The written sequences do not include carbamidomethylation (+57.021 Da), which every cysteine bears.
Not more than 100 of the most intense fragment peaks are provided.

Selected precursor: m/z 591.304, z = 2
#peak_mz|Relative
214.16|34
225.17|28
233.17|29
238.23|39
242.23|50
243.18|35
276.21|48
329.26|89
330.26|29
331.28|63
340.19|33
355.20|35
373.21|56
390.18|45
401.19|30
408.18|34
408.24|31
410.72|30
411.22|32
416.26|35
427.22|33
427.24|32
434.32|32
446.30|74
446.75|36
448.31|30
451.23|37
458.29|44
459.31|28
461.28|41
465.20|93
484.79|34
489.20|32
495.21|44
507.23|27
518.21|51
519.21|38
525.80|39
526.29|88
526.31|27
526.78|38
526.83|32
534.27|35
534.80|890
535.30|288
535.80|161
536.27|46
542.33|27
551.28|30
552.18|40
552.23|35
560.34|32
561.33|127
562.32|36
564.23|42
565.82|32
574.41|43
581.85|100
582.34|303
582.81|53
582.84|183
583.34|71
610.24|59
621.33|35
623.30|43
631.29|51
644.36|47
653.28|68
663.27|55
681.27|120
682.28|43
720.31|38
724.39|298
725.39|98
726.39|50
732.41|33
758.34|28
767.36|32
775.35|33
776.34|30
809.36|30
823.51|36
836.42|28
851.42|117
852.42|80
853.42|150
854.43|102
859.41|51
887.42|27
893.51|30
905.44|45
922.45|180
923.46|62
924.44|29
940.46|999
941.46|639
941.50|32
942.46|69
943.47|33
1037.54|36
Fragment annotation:
* 331.28 = y3 +AIK
* 446.30 = y4 +D
* 561.33 = y5 +D
* 724.39 = y6 +Y
* 853.42 = y7 +E
* 940.46 = y8 +S
* 534.80 = y9++ +K
* 329.26 = b3 +LKS
* 458.29 = b4 +E
* 621.33 = b5 +Y
* 851.42 = b7 +DD
* 922.45 = b8 +A
* 836.42 = y7-NH3
* 225.17 = b2-NH3
* 905.44 = b8-NH3
* 582.34 = p-H2O++
* 562.32 = y5 isotope
* 725.39 = y6 isotope
* 852.42 = b7 isotope
* 854.43 = y7 isotope
* 941.46 = y8 isotope
Best candidate: LKSEYDDAIK (0.99)
Molecular formula: C52H84N12O19
Monoisotopic mass: 1180.5976 Da
Backbone bonds with an ion: 8 of 9
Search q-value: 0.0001
Source protein: Vacuolar protein sorting-associated protein 30 (VPS30, Q02948)
Protein positions: 193-202
Residues whose order the peaks leave open: I9-K10

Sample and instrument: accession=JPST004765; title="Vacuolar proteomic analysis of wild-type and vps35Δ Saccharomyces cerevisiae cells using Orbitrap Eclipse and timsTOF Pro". This one is from Saccharomyces cerevisiae. Conditions of this sample: strain: BY4741; material: isolated vacuoles; genotype: vps35 deletion; time: stationary phase. The proteins were cleaved with trypsin. Fragment m/z values are accurate only to about 0.5.